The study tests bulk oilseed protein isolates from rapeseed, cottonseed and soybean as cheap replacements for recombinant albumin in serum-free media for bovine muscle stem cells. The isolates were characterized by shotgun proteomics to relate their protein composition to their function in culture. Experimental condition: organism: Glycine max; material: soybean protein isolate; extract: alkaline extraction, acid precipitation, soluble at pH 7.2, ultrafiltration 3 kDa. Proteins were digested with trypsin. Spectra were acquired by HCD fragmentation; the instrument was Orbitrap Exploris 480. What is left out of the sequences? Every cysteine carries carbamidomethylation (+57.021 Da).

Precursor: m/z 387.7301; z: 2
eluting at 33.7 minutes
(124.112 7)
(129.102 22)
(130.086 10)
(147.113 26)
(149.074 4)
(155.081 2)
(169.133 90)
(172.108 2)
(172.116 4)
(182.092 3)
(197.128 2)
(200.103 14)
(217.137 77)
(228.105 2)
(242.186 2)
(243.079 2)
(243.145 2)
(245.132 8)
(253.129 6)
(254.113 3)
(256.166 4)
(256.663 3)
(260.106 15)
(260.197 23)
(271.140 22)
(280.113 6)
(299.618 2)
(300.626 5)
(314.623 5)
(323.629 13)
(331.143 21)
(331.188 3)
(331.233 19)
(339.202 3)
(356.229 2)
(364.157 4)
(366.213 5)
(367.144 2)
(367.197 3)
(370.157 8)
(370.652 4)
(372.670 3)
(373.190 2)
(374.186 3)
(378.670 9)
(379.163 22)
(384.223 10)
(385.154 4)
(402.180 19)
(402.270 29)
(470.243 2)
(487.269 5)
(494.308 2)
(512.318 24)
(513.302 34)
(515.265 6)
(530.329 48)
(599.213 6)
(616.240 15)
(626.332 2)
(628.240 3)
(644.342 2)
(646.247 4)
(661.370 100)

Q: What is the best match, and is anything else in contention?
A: IMQAALK
Match probability: 0.99

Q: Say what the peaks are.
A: y6 661.370, a2 217.137, y5 530.329, y5-NH3 513.302, y4 402.270, y1 147.113, y2 260.197, y1-H2O 129.102, internal QAA 271.140, internal MQA 331.143, y3 331.233, internal MQAA 402.180, internal MQ 260.106, internal QA 200.103, internal QAAL 384.223, y1-NH3 130.086, b2 245.132, b5 515.265, a5 487.269, internal AAL 256.166, y6(2+) 331.188, y2-H2O 242.186, y6-NH3 644.342, b3 373.190, internal QA-CO 172.108

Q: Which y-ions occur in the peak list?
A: y1, y2, y3, y4, y5 and y6.